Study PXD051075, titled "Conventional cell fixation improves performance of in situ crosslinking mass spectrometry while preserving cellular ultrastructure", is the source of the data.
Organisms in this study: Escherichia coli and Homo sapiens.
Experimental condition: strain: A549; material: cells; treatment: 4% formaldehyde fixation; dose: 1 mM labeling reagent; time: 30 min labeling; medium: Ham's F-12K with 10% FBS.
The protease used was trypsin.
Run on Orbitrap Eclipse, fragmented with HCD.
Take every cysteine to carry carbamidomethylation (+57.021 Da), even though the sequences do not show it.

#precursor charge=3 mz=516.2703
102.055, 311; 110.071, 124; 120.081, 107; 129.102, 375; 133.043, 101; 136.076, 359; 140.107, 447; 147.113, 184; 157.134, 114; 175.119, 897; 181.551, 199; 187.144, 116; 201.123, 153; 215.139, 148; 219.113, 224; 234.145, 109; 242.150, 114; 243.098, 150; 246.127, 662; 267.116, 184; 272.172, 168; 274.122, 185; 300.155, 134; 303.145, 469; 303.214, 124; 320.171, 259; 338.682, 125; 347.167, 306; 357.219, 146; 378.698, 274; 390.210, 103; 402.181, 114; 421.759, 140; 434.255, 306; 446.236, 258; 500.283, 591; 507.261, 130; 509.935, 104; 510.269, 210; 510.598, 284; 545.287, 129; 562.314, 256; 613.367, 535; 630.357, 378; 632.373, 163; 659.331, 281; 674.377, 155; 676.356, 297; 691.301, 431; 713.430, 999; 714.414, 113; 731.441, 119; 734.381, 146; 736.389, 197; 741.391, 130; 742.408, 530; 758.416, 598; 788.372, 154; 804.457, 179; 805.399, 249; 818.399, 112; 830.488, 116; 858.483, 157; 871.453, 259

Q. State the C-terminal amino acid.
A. Arginine, written R.

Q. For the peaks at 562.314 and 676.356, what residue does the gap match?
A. With a residue mass of 114.043, asparagine (N) matches the gap of 114.042.

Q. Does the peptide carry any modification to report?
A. None.

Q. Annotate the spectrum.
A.
175.119,y1 +R
303.214,y2 +K
434.255,y3 +M
562.314,y4 +Q
676.356,y5 +N
338.682,y5 2+
805.399,y6 +E
500.283,b4
613.367,b5 +L
742.408,b6 +E
871.453,b7 +E
545.287,y4-NH3
659.331,y5-NH3
788.372,y6-NH3
714.414,a6
510.269,precursor-H2O 3+
510.598,precursor-NH3 3+
102.055,Imm-E

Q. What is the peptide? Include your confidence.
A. TRLELEENQMKR, 0.99